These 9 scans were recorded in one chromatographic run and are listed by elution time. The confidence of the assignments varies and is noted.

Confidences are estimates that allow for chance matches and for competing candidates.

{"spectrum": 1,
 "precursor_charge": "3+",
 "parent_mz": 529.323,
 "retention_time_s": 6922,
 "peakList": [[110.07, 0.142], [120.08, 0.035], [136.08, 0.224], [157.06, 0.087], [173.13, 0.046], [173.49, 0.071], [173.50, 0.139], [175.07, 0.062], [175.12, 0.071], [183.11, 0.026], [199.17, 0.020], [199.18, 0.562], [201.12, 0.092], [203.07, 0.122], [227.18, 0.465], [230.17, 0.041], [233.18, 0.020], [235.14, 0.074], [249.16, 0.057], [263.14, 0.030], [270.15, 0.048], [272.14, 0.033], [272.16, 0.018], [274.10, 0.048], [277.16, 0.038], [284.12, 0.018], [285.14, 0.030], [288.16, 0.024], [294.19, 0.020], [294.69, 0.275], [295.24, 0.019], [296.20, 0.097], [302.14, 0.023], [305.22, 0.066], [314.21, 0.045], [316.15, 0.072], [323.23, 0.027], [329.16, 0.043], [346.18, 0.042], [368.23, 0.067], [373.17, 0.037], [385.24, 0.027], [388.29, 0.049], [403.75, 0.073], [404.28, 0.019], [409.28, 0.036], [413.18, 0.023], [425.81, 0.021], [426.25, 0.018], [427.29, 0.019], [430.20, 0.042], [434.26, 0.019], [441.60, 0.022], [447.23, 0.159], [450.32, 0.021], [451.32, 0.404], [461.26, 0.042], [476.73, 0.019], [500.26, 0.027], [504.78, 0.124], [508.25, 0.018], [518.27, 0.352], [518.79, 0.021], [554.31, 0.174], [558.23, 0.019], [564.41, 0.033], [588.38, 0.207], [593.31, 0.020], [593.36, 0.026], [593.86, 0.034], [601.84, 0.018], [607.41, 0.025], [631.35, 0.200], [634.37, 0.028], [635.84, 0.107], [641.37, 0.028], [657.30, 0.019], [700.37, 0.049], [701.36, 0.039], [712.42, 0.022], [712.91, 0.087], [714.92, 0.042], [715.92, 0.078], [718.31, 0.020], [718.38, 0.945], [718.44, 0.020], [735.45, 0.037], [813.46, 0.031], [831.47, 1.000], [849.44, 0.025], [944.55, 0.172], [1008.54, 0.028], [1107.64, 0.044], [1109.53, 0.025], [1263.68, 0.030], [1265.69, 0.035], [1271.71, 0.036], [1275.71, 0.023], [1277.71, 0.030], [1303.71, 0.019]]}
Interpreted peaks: none
Best hit: none found
Precursor neutral mass: 1584.947 Da

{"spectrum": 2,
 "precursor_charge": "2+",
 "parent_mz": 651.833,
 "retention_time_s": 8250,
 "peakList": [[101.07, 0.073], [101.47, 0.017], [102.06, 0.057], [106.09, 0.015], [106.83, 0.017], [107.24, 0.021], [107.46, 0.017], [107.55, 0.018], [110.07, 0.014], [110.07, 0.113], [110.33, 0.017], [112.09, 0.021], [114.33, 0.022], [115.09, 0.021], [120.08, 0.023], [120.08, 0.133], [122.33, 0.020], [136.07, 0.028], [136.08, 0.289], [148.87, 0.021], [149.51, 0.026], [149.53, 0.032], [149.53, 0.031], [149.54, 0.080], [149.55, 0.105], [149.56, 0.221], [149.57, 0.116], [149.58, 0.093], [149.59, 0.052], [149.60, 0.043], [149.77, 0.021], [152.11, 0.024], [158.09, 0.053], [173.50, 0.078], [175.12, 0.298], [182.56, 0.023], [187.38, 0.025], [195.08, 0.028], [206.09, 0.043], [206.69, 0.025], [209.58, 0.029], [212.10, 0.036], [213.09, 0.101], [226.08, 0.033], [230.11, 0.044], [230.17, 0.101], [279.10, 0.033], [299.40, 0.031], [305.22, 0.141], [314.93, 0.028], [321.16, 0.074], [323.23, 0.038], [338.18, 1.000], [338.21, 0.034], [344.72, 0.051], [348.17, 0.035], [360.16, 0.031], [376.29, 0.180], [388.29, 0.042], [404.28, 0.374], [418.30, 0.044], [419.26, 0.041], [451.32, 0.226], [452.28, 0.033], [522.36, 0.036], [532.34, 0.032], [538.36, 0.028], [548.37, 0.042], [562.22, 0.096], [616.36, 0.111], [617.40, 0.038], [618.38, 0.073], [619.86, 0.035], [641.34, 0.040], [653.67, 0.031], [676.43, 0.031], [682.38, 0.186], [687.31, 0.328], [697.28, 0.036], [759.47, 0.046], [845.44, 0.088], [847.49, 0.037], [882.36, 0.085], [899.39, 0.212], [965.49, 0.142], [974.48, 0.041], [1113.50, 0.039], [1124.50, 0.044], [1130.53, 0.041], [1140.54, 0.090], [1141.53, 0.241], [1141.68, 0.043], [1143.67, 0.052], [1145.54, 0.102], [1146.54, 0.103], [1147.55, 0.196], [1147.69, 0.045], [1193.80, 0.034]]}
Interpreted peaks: none
Best hit: not identified
Precursor neutral mass: 1301.651 Da

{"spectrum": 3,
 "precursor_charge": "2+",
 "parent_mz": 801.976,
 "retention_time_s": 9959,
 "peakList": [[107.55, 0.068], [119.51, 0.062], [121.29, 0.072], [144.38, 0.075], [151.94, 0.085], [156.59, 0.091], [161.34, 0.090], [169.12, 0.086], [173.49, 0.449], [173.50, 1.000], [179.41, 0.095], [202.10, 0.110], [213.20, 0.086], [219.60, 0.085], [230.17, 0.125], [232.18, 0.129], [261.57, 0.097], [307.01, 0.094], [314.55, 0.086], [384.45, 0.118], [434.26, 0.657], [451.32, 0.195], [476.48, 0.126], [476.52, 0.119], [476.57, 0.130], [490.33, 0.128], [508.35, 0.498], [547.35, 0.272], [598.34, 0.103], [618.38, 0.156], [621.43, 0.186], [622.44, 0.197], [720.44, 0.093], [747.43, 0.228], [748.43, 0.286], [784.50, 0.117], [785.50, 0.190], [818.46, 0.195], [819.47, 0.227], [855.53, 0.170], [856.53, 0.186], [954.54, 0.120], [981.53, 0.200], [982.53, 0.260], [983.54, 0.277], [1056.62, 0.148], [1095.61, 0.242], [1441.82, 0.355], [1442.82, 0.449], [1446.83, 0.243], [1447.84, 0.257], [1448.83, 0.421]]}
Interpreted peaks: 451.32 y1+ +K[TMTpro] | 508.35 y2+ +G | 621.43 y3+ +L | 784.50 y4+ +Y | 855.53 y5+ +A | 434.26 b1+ +[TMTpro]-E | 547.35 b2+ +I | 618.38 b3+ +A | 747.43 b4+ +E | 818.46 b5+ +A | 981.53 b6+ +Y | 622.44 y3+ iso1 | 748.43 b4+ iso1 | 785.50 y4+ iso1 | 819.47 b5+ iso1 | 856.53 y5+ iso1 | 982.53 b6+ iso1 | 983.54 b6+ iso2
Best hit: [TMTpro]-EIAEAYLGK[TMTpro] via the M+1 peak, probability 0.90
Theoretical neutral mass: 1600.9322 Da | Share of listed intensity explained: 43% | Precursor neutral mass: 1601.937 Da (M+1 peak) | Residues the ladder does not order: none

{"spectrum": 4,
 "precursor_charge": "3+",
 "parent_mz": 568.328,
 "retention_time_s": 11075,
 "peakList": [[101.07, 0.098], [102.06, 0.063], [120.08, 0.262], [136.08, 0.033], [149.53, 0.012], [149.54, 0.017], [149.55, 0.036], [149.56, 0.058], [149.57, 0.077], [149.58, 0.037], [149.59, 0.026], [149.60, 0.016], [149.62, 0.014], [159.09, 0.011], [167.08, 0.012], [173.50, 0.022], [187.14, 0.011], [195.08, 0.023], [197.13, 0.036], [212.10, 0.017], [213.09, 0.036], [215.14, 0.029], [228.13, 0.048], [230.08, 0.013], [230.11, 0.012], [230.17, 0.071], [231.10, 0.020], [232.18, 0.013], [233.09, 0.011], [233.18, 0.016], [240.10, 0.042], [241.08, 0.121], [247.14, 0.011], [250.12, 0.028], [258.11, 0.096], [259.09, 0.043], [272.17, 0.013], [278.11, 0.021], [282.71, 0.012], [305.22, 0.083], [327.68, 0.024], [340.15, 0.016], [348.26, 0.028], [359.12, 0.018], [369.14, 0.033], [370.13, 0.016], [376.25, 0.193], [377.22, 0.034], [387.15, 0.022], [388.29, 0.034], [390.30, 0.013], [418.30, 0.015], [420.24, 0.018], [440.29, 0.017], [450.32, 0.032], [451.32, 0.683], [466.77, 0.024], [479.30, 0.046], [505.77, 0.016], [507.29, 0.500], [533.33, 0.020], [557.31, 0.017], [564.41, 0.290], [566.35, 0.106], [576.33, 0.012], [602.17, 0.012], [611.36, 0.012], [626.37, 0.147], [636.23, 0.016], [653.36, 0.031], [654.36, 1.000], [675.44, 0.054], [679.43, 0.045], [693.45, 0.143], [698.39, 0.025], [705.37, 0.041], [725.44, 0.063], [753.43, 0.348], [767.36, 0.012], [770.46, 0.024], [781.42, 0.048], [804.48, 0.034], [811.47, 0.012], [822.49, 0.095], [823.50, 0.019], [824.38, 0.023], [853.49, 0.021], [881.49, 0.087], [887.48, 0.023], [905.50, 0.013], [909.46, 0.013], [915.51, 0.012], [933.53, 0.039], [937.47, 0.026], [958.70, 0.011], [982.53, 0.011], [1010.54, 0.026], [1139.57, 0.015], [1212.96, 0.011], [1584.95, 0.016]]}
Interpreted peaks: none
Best hit: unknown
Precursor neutral mass: 1701.962 Da

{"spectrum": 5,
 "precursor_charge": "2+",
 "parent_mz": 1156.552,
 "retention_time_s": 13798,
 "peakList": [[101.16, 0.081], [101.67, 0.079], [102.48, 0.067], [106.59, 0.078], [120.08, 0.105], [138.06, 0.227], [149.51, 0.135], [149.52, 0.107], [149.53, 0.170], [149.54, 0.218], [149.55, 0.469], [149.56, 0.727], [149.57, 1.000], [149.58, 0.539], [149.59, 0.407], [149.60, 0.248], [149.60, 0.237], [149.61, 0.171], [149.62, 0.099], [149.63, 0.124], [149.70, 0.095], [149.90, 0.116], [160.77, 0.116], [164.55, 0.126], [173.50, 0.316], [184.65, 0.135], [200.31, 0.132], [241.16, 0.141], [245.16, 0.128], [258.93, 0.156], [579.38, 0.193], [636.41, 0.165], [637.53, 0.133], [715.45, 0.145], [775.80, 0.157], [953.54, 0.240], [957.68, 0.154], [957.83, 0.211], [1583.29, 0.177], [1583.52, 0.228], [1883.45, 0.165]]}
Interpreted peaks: none
Best hit: unknown
Precursor neutral mass: 2311.089 Da

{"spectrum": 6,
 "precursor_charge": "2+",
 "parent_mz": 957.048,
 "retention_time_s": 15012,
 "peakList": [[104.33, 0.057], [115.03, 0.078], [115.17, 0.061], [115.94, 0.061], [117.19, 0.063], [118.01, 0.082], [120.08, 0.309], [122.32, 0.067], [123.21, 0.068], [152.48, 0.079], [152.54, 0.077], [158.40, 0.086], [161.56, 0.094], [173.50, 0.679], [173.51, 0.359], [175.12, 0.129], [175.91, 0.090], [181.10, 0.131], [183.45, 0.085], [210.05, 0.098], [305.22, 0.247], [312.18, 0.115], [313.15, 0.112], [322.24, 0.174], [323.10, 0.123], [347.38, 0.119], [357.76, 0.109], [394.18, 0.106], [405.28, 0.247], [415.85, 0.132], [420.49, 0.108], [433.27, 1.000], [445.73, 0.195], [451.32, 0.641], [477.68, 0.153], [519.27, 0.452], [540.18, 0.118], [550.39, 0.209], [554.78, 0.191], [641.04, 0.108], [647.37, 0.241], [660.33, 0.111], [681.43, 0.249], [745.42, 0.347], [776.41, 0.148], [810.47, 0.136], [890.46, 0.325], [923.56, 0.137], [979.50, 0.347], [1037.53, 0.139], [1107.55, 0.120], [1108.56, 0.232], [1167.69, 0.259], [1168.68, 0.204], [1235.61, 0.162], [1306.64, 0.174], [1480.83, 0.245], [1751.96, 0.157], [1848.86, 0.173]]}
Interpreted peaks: none
Best hit: not identified
Precursor neutral mass: 1912.081 Da

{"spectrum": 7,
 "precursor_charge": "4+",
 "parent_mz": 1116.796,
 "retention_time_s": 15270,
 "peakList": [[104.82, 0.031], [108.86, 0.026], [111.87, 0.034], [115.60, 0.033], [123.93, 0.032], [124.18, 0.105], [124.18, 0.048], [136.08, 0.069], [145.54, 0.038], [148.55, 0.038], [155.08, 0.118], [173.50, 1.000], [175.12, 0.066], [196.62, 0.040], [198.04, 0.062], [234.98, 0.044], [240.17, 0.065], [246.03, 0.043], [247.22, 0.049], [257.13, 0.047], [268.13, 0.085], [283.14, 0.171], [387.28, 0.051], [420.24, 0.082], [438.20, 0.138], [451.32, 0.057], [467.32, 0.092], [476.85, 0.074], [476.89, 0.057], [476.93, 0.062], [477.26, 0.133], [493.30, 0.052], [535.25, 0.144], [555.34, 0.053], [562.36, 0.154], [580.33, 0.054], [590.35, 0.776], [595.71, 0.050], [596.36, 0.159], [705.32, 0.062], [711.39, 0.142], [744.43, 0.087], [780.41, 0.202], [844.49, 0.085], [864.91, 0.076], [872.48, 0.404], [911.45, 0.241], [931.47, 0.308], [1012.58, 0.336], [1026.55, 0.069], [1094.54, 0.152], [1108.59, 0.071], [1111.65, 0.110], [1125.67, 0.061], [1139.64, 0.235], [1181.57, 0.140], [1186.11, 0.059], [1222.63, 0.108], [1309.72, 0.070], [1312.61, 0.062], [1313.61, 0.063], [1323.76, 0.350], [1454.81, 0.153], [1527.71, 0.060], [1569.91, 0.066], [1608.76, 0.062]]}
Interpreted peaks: none
Best hit: unidentified
Precursor neutral mass: 4463.155 Da

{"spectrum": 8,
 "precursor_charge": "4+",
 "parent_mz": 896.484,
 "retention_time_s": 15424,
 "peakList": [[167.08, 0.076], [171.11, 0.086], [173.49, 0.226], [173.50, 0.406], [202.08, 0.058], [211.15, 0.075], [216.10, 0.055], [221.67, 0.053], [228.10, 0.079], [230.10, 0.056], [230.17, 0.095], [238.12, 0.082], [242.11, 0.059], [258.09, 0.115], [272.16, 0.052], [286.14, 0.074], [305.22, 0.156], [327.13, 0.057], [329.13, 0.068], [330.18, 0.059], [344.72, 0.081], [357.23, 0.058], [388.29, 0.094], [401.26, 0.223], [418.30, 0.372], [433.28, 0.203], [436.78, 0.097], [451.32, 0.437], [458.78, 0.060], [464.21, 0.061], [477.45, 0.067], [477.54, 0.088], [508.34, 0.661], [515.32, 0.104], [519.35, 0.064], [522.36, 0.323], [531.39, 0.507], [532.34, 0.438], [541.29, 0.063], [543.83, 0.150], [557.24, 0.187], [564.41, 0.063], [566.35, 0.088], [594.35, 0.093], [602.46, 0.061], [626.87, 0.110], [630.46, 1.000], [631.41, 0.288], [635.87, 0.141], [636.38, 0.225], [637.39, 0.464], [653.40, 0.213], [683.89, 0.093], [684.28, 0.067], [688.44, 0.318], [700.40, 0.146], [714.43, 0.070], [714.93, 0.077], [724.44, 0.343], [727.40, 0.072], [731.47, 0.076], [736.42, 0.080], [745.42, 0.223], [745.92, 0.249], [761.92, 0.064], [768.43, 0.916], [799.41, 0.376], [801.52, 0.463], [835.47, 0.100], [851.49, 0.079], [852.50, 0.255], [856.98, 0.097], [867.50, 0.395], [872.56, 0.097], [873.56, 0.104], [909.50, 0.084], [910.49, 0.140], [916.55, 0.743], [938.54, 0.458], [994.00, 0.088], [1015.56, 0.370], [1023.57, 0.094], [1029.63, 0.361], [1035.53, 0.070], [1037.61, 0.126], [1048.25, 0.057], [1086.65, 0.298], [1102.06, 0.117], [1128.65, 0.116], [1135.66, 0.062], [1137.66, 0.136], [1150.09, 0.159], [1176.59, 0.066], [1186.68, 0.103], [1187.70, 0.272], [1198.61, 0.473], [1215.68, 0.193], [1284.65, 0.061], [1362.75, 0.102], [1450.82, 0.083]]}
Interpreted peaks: 451.32 y1+ +K[TMTpro] | 564.41 y2+ +I | 1086.65 y7+ | 543.83 y7++ | 433.28 b1+ +[TMTpro]-Q | 688.44 b3+ +RV | 344.72 b3++ | 801.52 b4+ +I | 401.26 b4++
Best hit: [TMTpro]-QRVIMQEEYDIFHFENLSQHLGIK[TMTpro], probability 0.50
Precursor neutral mass: 3581.907 Da

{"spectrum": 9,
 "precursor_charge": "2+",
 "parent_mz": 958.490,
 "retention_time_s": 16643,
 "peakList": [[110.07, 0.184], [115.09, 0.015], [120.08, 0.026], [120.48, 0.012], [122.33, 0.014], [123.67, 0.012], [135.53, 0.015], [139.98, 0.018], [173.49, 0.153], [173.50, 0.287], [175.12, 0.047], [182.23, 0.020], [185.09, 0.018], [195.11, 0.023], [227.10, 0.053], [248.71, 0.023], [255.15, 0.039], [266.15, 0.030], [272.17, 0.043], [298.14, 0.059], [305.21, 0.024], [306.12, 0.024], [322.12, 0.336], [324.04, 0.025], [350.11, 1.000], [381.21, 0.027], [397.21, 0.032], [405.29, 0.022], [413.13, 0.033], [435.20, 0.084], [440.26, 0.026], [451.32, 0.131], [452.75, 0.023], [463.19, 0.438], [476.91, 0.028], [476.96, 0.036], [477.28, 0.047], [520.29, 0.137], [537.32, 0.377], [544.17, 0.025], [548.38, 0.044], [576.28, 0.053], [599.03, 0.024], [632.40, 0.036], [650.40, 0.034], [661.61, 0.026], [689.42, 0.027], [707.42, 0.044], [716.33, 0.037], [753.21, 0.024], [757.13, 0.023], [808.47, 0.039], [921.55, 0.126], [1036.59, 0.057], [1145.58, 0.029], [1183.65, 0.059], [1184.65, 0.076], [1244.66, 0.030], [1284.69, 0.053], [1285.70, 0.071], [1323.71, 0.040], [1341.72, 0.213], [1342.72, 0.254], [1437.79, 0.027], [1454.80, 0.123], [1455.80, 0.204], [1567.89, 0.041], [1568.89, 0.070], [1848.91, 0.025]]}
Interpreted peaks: none
Best hit: no reliable match
Precursor neutral mass: 1914.965 Da

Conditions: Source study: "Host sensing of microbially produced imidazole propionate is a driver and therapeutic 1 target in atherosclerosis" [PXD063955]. This one is from Mus musculus. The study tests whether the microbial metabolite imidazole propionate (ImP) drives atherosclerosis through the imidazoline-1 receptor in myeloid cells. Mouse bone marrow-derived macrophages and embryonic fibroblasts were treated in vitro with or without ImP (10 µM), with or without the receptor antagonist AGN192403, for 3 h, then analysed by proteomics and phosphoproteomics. For digestion, trypsin was used. Acquisition details: instrument Orbitrap Fusion, fragmentation HCD.